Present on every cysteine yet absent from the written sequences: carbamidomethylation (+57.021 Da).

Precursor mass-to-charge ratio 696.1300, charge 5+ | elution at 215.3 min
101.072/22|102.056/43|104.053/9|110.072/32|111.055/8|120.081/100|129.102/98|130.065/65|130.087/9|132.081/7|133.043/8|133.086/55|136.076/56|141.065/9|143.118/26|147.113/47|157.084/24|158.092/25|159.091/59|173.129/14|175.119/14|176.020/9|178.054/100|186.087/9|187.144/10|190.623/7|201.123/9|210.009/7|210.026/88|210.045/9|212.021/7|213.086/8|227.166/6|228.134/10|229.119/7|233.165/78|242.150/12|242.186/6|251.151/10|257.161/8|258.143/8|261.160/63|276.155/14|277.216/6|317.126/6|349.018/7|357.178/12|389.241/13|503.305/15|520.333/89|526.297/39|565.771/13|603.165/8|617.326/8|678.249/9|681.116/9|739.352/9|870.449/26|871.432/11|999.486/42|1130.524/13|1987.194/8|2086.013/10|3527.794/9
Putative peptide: IFLQDIKKPDCDDWESGLN(+0.98)AMECALHLEK (65%) or IFLQDIKKPDCDDWESGLNAMECALHLEK with an M+1 precursor (15%) or IFLQ(+0.98)DIKKPDCDDWESGLNAMECALHLEK (10%)
Neutral mass: 3475.614 Da
Matched peaks for the first candidate: 101.072 [imm(Q)], 102.056 [imm(E)], 104.053 [imm(M)], 110.072 [imm(H)], 120.081 [imm(F)], 129.102 [y1-H2O], 130.087 [y1-NH3], 133.043 [imm(C(cam))], 147.113 [y1], 159.091 [imm(W)], 233.165 [a2], 258.143 [y2-H2O], 261.160 [b2], 276.155 [y2], 357.178 [int LQD], 389.241 [y3], 526.297 [y4], 565.771 [y9++], 617.326 [b5], 870.449 [y7], 999.486 [y8], 1130.524 [y9]

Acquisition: Organism: Homo sapiens. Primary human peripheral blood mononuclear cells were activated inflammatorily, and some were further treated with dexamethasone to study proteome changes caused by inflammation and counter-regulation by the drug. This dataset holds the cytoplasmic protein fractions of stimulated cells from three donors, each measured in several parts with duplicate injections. Digestion was done with trypsin. The experiment used HCD for fragmentation.